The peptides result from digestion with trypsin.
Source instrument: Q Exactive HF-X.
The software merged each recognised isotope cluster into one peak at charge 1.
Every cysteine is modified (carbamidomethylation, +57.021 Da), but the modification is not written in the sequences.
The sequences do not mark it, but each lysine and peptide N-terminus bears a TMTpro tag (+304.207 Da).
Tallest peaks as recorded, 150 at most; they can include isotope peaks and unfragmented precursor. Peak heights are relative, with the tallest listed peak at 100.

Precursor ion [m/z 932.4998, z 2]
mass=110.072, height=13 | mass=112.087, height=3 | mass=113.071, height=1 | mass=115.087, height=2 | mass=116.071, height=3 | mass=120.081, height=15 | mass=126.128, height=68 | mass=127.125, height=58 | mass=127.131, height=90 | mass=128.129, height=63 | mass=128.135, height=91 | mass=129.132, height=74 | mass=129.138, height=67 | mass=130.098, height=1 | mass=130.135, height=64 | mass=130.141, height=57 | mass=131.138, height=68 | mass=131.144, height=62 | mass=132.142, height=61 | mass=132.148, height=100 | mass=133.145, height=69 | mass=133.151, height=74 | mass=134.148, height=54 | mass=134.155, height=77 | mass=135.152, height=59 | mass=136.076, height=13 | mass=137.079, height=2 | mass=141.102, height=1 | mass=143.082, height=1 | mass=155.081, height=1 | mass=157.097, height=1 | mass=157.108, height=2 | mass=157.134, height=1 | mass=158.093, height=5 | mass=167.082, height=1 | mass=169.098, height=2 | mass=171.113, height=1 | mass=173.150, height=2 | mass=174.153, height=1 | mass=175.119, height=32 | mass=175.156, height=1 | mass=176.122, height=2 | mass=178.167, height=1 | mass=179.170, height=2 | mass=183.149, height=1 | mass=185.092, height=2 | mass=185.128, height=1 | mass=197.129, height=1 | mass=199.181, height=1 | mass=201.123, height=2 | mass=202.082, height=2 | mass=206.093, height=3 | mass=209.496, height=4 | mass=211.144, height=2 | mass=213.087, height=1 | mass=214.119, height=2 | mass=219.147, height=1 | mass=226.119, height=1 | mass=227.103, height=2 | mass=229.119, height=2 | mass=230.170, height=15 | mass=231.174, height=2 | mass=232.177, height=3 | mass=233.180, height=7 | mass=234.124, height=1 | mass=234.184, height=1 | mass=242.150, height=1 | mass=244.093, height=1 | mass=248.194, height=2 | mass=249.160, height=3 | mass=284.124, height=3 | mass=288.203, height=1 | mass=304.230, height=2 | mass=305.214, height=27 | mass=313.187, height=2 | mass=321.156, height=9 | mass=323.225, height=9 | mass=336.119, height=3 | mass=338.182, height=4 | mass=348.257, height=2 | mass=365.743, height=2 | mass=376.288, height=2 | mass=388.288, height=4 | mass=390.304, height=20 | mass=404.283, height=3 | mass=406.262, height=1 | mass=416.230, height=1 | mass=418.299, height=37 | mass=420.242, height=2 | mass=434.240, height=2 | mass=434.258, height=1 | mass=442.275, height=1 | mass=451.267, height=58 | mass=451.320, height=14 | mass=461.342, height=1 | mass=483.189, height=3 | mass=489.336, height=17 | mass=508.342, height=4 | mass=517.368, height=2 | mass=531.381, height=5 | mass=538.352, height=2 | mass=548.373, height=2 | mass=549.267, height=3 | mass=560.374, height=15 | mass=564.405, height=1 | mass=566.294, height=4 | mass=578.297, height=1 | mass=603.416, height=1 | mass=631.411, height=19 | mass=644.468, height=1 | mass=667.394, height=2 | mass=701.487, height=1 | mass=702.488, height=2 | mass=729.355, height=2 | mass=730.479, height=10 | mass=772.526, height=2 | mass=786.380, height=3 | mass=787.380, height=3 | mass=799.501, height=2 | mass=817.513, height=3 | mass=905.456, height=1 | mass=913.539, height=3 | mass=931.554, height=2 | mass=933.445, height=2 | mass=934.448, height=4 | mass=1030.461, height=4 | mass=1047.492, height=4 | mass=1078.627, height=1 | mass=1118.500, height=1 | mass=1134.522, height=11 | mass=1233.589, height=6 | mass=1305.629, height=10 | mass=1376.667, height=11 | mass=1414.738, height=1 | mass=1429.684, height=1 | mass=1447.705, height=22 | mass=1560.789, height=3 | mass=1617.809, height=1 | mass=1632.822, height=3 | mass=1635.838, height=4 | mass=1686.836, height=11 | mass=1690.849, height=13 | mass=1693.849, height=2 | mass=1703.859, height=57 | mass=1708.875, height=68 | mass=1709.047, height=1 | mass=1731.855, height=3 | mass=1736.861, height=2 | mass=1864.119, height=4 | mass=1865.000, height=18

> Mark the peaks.
175.119 is y1 | 338.182 is y2 | 451.267 is y3 | 566.294 is y4 | 729.355 is y5 | 786.380 is y6 | 1047.492 is y8 | 1134.522 is y9 | 1233.589 is y10 | 418.299 is b1 | 489.336 is b2 | 560.374 is b3 | 631.411 is b4 | 730.479 is b5 | 817.513 is b6 | 1078.627 is b8 | 157.108 is y1-H2O | 158.093 is y1-NH3 | 321.156 is y2-NH3 | 434.240 is y3-NH3 | 549.267 is y4-NH3 | 1030.461 is y8-NH3 | 1429.684 is y13-NH3 | 799.501 is b6-H2O | 913.539 is b7-H2O | 390.304 is a1 | 461.342 is a2 | 603.416 is a4 | 702.488 is a5 | 115.087 is int(AA-CO) | 143.082 is int(AA) | 171.113 is int(AV) | 201.123 is int(DL-CO) | 202.082 is int(SN) | 214.119 is int(AAA) | 229.119 is int(DL) | 242.150 is int(AAV) | 313.187 is int(AAAV) | 336.119 is int(GYD) | 483.189 is int(FGYD) | 112.087 is immonium R-NH3 | 120.081 is immonium F | 136.076 is immonium Y | 305.214 is tag ion | 126.128 is reporter | 127.125 is reporter | 127.131 is reporter | 128.129 is reporter | 128.135 is reporter | 129.132 is reporter | 129.138 is reporter | 130.135 is reporter | 130.141 is reporter | 131.138 is reporter | 131.144 is reporter | 132.142 is reporter | 132.148 is reporter | 133.145 is reporter | 133.151 is reporter | 134.148 is reporter | 134.155 is reporter | 135.152 is reporter | 137.079 is immonium Y 13C | 176.122 is y1 13C

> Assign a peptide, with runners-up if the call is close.
LAAAVSNFGYDLYR
Est. probability: 0.99
Other contenders: n/a

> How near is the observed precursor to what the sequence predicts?
The deviation from the calculated m/z of 932.4998 is 0.0 ppm.

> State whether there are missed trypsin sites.
Zero.

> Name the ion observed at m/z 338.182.
The m/z 338.182 peak is y2, meaning the last 2 residues (YR), charge 1+.

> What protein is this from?
Pigment epithelium-derived factor (SERPINF1, P36955), residues 54 to 67 (other genes whose proteins hold it: 1).